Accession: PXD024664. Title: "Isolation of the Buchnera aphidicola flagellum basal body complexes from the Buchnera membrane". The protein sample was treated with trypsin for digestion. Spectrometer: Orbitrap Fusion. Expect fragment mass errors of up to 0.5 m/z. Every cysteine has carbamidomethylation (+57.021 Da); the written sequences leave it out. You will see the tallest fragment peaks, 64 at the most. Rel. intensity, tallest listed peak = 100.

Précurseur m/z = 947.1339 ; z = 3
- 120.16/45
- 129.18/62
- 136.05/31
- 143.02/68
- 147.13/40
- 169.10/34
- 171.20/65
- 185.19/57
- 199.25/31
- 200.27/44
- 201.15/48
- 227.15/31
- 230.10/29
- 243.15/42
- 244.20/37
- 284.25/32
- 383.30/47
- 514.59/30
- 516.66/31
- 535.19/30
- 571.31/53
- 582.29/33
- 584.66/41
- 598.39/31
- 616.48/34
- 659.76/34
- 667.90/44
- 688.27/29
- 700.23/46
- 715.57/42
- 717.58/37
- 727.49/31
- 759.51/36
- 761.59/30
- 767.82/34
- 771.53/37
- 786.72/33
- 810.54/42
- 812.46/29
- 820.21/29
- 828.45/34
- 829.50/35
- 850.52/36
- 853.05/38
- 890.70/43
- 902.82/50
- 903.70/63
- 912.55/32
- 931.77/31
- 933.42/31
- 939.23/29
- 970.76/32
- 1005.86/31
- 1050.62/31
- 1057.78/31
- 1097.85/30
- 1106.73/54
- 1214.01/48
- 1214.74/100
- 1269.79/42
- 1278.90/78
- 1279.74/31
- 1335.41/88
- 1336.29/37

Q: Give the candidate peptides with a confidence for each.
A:
  AVIESENSAERDQLLENLQEGMHVK (confidence 99%)

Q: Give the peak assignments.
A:
  147.13 y(1)
  171.20 b(2)
  284.25 b(3)
  383.30 y(3)
  571.31 y(5)
  700.23 y(6)
  715.57 b(13)^2
  812.46 b(8)-H2O
  820.21 b(15)-NH3^2
  828.45 y(7)
  853.05 y(22)^3
  1005.86 y(17)^2
  1214.01 y(21)^2
  1278.90 y(22)^2
  1335.41 y(23)^2

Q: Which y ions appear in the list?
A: y1, y3, y5, y6, y7, y17, y21, y22 and y23.

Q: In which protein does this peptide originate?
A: Small ribosomal subunit protein bS1 (rpsA, P57395), residues 172 to 196.

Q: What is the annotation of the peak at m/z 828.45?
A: m/z 828.45: y(7), the last 7 residues (QEGMHVK), charge 1+.